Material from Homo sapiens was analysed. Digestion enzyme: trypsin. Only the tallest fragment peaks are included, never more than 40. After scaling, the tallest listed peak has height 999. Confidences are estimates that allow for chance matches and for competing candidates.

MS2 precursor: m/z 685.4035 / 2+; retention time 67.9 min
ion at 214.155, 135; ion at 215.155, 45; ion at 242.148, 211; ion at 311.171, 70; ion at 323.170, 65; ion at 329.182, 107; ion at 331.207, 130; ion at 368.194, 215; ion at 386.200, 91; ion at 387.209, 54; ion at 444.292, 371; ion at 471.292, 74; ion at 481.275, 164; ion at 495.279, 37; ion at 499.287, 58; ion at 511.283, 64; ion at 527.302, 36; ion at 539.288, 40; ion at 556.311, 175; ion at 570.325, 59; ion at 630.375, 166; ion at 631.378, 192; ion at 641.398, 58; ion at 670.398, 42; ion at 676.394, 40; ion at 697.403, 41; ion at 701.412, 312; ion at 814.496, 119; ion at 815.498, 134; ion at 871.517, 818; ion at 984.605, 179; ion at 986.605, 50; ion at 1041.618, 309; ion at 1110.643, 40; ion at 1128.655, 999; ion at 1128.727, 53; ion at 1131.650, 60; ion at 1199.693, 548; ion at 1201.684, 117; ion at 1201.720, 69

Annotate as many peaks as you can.
331.207 is y3 +VGR; 444.292 is y4 +I; 630.375 is y5 +W; 701.412 is y6 +A; 814.496 is y7 +L; 871.517 is y8 +G; 984.605 is y9 +L; 1041.618 is y10 +G; 1128.655 is y11 +S; 1199.693 is y12 +A; 242.148 is b2 +[Carbamidomethyl]-IA; 329.182 is b3 +S; 386.200 is b4 +G; 499.287 is b5 +L; 556.311 is b6 +G; 1110.643 is y11-H2O; 311.171 is b3-H2O; 368.194 is b4-H2O; 481.275 is b5-H2O; 214.155 is a2; 471.292 is a5; 676.394 is p-H2O²⁺

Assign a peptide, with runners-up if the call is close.
[Carbamidomethyl]-IASGLGLAWIVGR (prob. 85%)

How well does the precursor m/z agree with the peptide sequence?
Taking 685.4012 as the calculated m/z, the error equals +3.4 ppm.